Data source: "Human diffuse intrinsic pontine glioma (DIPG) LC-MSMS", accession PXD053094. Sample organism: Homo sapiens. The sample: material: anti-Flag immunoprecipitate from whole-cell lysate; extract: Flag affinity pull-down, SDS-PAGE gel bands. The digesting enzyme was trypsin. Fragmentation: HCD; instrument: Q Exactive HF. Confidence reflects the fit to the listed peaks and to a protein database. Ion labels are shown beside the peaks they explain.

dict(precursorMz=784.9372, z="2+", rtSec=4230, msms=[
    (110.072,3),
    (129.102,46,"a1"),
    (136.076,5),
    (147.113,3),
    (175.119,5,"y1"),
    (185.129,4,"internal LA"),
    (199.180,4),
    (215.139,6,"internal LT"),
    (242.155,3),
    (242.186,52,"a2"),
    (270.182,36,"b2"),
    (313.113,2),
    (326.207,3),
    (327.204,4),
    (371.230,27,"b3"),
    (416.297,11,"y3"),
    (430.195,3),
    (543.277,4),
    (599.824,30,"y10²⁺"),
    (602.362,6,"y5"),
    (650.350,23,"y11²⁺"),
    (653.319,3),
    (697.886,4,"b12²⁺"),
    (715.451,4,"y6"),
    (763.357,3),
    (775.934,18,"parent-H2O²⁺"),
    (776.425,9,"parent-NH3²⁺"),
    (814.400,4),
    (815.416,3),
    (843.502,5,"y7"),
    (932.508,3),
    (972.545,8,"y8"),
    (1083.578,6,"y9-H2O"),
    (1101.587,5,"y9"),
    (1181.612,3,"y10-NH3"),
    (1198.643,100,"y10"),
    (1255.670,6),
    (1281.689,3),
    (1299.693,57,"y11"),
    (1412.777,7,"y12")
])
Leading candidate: (+57.02)-VLTPEEQLADKLR
Confidence: 80%
Precursor neutral mass: 1567.860 Da